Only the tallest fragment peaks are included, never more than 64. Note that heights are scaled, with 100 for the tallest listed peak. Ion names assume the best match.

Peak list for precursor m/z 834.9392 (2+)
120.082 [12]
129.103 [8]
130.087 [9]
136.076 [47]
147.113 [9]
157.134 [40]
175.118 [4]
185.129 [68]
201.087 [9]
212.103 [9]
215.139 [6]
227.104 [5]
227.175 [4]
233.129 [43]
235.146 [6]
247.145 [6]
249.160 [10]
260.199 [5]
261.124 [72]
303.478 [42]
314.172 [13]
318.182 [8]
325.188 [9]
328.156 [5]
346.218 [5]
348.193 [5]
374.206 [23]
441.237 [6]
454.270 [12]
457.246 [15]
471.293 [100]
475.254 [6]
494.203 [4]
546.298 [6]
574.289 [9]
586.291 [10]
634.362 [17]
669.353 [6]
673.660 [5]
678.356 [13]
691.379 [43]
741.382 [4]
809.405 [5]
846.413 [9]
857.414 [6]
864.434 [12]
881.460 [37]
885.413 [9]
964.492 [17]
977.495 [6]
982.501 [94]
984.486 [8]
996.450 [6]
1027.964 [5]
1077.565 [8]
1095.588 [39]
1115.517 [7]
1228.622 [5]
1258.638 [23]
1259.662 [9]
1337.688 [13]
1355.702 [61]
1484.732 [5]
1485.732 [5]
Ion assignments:
147.113	y1 +K
260.199	y2 +L
471.293	y4 +PN
634.362	y5 +Y
691.379	y6 +G
881.460	y7 +W(kyn)
982.501	y8 +T
1095.588	y9 +I
1258.638	y10 +Y
1355.702	y11 +P
678.356	y11(2+)
1484.732	y12 +E
185.129	b2 +IA
314.172	b3 +E
574.289	b5 +PY
129.103	y1-H2O
130.087	y1-NH3
454.270	y4-NH3
864.434	y7-NH3
964.492	y8-H2O
1077.565	y9-H2O
1337.688	y11-H2O
157.134	a2
201.087	int(AE)
212.103	int(PN)
215.139	int(IT)
227.104	int(EP)
233.129	int(PY-CO)
261.124	int(PY)
325.188	int(PNL)
374.206	int(PYI)
475.254	int(PYIT)
136.076	immonium Y
1485.732	y12 iso1
Peptide call: IAEPYITW(kyn)GYPNLK
Reliability: very likely, 90%
Mods: oxidation to kynurenine on W8
Molecular formula: C80H117N17O22
Calculated monoisotopic mass: 1667.8559 Da
Precursor mass error: +4.8 ppm
Share of listed intensity explained: 79%
Cleavages seen: 11 of 13
Protein match: Large ribosomal subunit protein uL30 (RpL7, P32100)
Residues: 138-151
Precursor neutral mass: 1667.864 Da

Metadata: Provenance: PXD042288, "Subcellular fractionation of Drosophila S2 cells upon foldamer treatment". The sample under study is from Drosophila melanogaster. Sample conditions: material: cultured cells; medium: Schneider's Drosophila medium; time: 48 h. Digest: trypsin. The peptide ions were fragmented by HCD; the mass spectrometer was Q Exactive HF.